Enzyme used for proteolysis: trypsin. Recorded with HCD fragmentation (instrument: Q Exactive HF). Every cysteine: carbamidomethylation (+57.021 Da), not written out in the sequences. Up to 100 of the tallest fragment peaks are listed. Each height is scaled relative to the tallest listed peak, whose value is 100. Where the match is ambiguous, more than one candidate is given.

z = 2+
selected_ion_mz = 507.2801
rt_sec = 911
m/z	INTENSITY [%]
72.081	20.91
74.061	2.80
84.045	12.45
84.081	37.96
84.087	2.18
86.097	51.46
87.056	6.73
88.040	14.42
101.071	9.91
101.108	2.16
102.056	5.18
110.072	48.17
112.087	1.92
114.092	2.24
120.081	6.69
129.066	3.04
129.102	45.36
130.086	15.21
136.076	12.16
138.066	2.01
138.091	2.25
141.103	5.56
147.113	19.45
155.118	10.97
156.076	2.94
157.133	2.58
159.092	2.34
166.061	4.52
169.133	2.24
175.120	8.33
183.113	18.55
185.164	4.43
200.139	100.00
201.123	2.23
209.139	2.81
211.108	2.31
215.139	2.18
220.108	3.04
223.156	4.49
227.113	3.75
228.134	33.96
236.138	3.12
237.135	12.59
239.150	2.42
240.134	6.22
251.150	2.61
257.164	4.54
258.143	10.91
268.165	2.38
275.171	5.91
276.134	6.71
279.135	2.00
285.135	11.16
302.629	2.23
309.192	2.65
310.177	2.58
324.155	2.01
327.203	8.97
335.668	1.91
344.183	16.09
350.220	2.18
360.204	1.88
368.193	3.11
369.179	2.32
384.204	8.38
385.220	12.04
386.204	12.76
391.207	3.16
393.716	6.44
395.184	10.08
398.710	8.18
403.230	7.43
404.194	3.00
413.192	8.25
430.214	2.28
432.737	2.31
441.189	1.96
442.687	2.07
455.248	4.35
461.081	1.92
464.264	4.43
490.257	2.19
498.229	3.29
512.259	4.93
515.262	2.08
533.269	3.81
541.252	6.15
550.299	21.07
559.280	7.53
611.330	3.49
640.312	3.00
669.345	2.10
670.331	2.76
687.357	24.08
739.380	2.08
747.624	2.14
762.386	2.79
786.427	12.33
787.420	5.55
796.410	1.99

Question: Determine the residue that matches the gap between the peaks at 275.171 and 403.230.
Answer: Gap: 128.059 | Match: glutamine (Q) | Residue mass: 128.059

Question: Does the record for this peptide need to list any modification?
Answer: Nope.

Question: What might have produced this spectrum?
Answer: NLVHFQQK
Estimated probability: 0.99

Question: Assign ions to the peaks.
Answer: immonium V 72.081; immonium Q-NH3 84.045; immonium K-NH3 84.081; immonium L/I 86.097; a1 87.056; immonium Q 101.071; immonium K 101.108; immonium H 110.072; immonium F 120.081; y1-H2O 129.102; y1-NH3 130.086; y1 147.113; a2 200.139; int. VH-CO 209.139; b2-NH3 211.108; b2 228.134; int. VH 237.135; y2-NH3 258.143; y2 275.171; int. FQ 276.134; int. HF 285.135; b3-H2O 309.192; b3-NH3 310.177; b3 327.203; y5-NH3²⁺ 335.668; y5²⁺ 344.183; int. LVH 350.220; int. VHF 384.204; y3-H2O 385.220; y3-NH3 386.204; y6²⁺ 393.716; y3 403.230; int. FQQ 404.194; int. HFQ 413.192; b4 464.264; int. VHFQ 512.259; y4-NH3 533.269; int. HFQQ 541.252; y4 550.299; b5 611.330; y5-NH3 670.331; y5 687.357; y6 786.427

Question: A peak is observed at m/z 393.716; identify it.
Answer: The identity of the m/z 393.716 peak is y6²⁺: the last 6 residues (VHFQQK), charge 2+.

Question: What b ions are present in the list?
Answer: b2, b3, b4 and b5.

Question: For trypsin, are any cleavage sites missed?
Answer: None.

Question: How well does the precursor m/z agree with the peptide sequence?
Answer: Theoretical m/z 507.2800; mass error +0.2 ppm.